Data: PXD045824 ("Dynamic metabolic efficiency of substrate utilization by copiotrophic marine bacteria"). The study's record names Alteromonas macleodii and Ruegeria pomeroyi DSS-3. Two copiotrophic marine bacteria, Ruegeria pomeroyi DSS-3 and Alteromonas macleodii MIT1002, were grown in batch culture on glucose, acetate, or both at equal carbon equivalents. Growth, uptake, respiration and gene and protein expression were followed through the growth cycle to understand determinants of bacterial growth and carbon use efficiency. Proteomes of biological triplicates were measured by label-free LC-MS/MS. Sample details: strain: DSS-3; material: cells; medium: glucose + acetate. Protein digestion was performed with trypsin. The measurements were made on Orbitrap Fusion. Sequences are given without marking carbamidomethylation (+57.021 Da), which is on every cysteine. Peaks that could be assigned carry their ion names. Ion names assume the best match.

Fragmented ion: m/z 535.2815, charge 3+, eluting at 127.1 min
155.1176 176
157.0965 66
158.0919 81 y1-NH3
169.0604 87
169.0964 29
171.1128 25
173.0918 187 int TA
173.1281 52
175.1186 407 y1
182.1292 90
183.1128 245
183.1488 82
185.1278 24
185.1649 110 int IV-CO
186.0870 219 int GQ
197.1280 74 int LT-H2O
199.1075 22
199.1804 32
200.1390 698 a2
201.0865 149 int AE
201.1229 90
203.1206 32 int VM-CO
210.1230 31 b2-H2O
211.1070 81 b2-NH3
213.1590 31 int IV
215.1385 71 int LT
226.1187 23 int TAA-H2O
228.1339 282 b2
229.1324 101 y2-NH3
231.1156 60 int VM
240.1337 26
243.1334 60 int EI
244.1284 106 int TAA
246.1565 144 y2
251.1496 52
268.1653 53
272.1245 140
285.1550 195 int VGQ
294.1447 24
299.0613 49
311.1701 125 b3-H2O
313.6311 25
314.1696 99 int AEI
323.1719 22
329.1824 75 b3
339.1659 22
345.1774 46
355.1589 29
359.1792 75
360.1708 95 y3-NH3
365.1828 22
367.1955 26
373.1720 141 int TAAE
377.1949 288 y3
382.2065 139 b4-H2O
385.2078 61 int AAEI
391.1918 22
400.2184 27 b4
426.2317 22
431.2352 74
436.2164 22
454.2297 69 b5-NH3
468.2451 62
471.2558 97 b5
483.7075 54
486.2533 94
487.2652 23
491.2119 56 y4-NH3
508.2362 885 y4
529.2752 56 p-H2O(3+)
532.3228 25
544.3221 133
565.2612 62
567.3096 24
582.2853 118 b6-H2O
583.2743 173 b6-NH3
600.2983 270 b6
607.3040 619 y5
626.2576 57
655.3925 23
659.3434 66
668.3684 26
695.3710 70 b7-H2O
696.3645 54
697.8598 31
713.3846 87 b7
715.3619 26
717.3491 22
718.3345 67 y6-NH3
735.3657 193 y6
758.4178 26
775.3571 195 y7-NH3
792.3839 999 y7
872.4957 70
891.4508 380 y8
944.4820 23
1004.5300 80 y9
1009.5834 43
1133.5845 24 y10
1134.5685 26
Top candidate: NLTAAEIVGQVMMAR
Match confidence: 99%
Modified residues: none
Chemical formula: C67H118N20O21S2
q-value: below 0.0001
From protein: Dual-specificity RNA methyltransferase RlmN (rlmN, Q5LN66)
Location: 152-166
Protein's organism: Ruegeria pomeroyi
Looks chimeric with: GVDFEGMLVDLGQAR/3 at m/z 536.27, with 157.0965 = b2 | 272.1245 = b3 | 431.2352 = y4 | 544.3221 = y5 | 659.3434 = y6 | 758.4178 = y7